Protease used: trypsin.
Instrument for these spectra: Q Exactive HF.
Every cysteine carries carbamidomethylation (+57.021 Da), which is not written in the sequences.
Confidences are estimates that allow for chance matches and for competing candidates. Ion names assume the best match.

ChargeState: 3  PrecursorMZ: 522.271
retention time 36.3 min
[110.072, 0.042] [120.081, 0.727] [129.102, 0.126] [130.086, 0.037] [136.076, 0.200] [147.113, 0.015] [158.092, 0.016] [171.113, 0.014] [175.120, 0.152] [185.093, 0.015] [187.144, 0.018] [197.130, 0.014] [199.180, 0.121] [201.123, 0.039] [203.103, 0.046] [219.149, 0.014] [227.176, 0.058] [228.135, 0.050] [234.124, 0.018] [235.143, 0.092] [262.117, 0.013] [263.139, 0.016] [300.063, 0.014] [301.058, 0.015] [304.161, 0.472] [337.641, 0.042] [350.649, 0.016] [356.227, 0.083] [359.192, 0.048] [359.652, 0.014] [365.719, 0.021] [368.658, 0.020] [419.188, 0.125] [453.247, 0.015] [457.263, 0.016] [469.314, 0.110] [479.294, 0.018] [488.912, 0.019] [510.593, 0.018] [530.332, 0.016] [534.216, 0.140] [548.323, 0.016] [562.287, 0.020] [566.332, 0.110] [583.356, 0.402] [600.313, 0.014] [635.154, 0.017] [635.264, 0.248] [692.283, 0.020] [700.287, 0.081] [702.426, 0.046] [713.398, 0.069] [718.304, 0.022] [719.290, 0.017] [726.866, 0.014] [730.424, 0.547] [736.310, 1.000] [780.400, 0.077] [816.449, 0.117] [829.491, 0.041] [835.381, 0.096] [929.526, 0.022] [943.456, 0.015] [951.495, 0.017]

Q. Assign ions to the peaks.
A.
y1 175.120
y2 304.161
y3 419.188
y4 534.216
y5 635.264
y6 736.310
y6(2+) 368.658
y7 835.381
b4 356.227
b5 469.314
b6 583.356
b7 730.424
b7(2+) 365.719
b8 829.491
y1-NH3 158.092
y6-H2O 718.304
y6-NH3 719.290
y6-H2O(2+) 359.652
b6-NH3 566.332
b7-NH3 713.398
b9-NH3(2+) 457.263
a7 702.426
int(VA) 171.113
int(TT-H2O) 185.093
int(VT) 201.123
int(TT) 203.103
int(IN) 228.135
int(NF-CO) 234.124
int(NF) 262.117
F immonium 120.081

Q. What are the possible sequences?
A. KGVAINFVTTDDER
Probability correct: 0.99

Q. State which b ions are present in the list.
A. b4, b5, b6, b7 and b8.